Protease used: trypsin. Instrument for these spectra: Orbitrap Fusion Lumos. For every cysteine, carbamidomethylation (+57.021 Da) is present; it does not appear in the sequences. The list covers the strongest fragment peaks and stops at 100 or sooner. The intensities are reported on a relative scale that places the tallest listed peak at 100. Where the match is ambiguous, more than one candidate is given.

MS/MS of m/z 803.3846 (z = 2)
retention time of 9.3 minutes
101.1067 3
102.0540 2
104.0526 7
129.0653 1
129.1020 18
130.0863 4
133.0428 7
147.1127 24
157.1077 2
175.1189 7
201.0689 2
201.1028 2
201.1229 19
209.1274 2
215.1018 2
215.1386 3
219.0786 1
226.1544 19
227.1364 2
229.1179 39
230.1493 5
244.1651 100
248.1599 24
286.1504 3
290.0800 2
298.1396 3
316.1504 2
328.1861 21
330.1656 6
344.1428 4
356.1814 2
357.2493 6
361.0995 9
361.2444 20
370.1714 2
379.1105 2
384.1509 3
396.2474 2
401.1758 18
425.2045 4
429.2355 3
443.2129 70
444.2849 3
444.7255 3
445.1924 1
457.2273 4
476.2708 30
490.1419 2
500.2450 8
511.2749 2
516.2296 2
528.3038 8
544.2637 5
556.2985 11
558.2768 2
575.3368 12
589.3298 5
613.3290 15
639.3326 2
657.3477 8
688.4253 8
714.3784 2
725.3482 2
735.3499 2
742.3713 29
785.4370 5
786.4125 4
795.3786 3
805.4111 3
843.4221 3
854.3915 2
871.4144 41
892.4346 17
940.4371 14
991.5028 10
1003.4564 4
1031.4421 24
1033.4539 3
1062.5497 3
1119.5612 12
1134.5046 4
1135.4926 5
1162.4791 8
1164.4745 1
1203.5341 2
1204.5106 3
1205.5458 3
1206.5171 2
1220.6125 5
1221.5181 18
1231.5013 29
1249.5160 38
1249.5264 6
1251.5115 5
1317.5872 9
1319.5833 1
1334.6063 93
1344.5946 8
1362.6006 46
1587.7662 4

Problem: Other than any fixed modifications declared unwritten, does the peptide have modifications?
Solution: None to report.

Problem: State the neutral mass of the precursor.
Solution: Neutral mass: 1604.755 Da; formula: (m/z − 1.00728) × 2.

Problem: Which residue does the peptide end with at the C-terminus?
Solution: Lysine [K].

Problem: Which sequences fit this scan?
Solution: REDVLEECMSLPK
P(correct): 0.99

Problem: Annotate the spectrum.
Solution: y1 147.1127; y2 244.1651; y3 357.2493; y4 444.2849; y6 735.3499; b2 286.1504; b3 401.1758; b4 500.2450; b5 613.3290; b6 742.3713; b7 871.4144; b8 1031.4421; b8++ 516.2296; b9 1162.4791; b10 1249.5160; b11 1362.6006; y1-H2O 129.1020; y1-NH3 130.0863; y2-H2O 226.1544; y2-NH3 227.1364; b3-NH3 384.1509; b6-NH3 725.3482; b7-NH3 854.3915; b10-H2O 1231.5013; b11-H2O 1344.5946; a6 714.3784; a7 843.4221; a10 1221.5181; a11 1334.6063; internal DVL 328.1861; internal EDV 344.1428; internal CMS-H2O 361.0995; internal CMS 379.1105; internal EDVL 457.2273; immonium K 101.1067; immonium E 102.0540; immonium M 104.0526; immonium C(cam) 133.0428

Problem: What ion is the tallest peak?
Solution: m/z 244.1651 corresponds to y2, i.e. the last 2 residues (PK), charge 1+.

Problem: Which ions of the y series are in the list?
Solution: y1, y2, y3, y4 and y6.